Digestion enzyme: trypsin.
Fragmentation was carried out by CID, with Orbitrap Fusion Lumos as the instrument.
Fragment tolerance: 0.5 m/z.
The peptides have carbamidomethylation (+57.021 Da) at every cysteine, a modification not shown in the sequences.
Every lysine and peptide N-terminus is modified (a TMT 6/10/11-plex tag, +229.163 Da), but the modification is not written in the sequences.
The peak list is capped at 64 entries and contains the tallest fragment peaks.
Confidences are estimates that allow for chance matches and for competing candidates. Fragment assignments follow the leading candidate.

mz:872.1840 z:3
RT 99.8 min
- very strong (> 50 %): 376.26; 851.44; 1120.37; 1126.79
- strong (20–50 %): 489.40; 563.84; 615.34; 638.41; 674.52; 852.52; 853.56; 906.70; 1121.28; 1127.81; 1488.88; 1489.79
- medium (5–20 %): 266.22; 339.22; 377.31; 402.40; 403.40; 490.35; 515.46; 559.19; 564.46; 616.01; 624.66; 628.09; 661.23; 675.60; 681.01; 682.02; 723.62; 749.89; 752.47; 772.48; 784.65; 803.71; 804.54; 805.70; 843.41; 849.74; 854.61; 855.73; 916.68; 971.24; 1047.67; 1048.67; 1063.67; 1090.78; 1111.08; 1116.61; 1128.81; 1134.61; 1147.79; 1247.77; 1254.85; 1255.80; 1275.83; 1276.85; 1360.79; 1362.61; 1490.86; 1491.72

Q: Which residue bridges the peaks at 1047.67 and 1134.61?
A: Here the gap is 86.94, a match for serine (S) with its residue mass of 87.03.

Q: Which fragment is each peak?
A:
376.26	y1 +K
489.40	y2 +I
674.52	y4 +GQ
402.40	y5^2+ +E
916.68	y6 +L
515.46	y7^2+ +I
1126.79	y8 +P
563.84	y8^2+
1254.85	y9 +Q
628.09	y9^2+
638.41	b3 +NFF
752.47	b4 +N
851.44	b5 +V
1047.67	b7 +PV
1134.61	b8 +S
1247.77	b9 +I
624.66	b9^2+
1360.79	b10 +L
681.01	b10^2+
1488.88	b11 +Q
906.70	b14^2+ +PIL
971.24	b15^2+ +E
1063.67	b17^2+ +GQ
1120.37	b18^2+ +I
1116.61	b8-H2O
615.34	b9-H2O^2+
1111.08	b18-H2O^2+
377.31	y1 M+1
490.35	y2 M+1
675.60	y4 M+1
852.52	b5 M+1
1127.81	y8 M+1
1489.79	b11 M+1

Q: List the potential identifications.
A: {"NFFNVPVSILQPILEGQIK": "99%"}